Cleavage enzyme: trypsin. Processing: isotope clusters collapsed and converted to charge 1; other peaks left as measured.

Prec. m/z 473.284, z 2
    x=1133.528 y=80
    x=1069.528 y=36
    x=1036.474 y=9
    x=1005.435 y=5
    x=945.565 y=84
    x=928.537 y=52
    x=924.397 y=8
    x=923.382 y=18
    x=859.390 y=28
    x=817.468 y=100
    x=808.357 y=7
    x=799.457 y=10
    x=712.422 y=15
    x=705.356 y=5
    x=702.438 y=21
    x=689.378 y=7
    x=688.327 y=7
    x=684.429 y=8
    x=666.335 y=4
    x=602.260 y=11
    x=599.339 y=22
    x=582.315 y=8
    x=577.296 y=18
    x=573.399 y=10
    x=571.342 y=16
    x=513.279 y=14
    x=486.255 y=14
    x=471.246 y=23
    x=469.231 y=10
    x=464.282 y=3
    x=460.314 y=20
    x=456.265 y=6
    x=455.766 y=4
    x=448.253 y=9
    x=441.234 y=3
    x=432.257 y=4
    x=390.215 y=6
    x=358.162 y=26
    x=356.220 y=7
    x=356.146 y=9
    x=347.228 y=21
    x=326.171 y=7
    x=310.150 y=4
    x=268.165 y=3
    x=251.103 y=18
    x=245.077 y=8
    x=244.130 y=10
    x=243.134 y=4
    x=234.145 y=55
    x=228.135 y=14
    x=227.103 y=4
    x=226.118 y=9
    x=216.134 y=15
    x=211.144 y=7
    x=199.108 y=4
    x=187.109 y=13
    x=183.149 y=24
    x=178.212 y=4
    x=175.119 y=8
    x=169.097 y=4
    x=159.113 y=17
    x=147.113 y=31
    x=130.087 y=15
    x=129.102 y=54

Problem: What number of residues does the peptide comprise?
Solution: Peptide length = 8 residues.

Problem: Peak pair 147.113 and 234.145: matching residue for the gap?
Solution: The two peaks differ by 87.032; this matches serine (S), residue mass 87.032.

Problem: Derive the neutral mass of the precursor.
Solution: Multiplying (m/z − 1.00728) by 2 gives a neutral mass of 944.553 Da.

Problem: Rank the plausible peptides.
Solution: KDEILLSK
Conf.: 0.99

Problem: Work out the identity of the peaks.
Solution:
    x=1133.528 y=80 none
    x=1069.528 y=36 none
    x=1036.474 y=9 none
    x=1005.435 y=5 none
    x=945.565 y=84 precursor
    x=928.537 y=52 none
    x=924.397 y=8 none
    x=923.382 y=18 none
    x=859.390 y=28 none
    x=817.468 y=100 y7
    x=808.357 y=7 none
    x=799.457 y=10 b7
    x=712.422 y=15 b6
    x=705.356 y=5 none
    x=702.438 y=21 y6
    x=689.378 y=7 none
    x=688.327 y=7 none
    x=684.429 y=8 y6-H2O
    x=666.335 y=4 none
    x=602.260 y=11 none
    x=599.339 y=22 b5
    x=582.315 y=8 b5-NH3
    x=577.296 y=18 none
    x=573.399 y=10 y5
    x=571.342 y=16 a5
    x=513.279 y=14 none
    x=486.255 y=14 b4
    x=471.246 y=23 int DEIL
    x=469.231 y=10 b4-NH3
    x=464.282 y=3 precursor-H2O 2+
    x=460.314 y=20 y4
    x=456.265 y=6 none
    x=455.766 y=4 none
    x=448.253 y=9 none
    x=441.234 y=3 none
    x=432.257 y=4 none
    x=390.215 y=6 none
    x=358.162 y=26 int DEI
    x=356.220 y=7 int EIL
    x=356.146 y=9 b3-NH3
    x=347.228 y=21 y3
    x=326.171 y=7 none
    x=310.150 y=4 none
    x=268.165 y=3 none
    x=251.103 y=18 none
    x=245.077 y=8 none
    x=244.130 y=10 b2
    x=243.134 y=4 none
    x=234.145 y=55 y2
    x=228.135 y=14 none
    x=227.103 y=4 b2-NH3
    x=226.118 y=9 b2-H2O
    x=216.134 y=15 a2
    x=211.144 y=7 none
    x=199.108 y=4 none
    x=187.109 y=13 none
    x=183.149 y=24 none
    x=178.212 y=4 none
    x=175.119 y=8 none
    x=169.097 y=4 none
    x=159.113 y=17 none
    x=147.113 y=31 y1
    x=130.087 y=15 y1-NH3
    x=129.102 y=54 y1-H2O

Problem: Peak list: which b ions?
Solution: b2, b4, b5, b6 and b7.

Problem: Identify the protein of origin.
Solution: NADPH--cytochrome P450 reductase (LOC118266656, A0A9R0EID6, Spodoptera frugiperda), residues 57 to 64; it is shared, with other genes numbering 1.

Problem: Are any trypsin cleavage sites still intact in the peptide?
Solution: The sequence shows 1: after K1.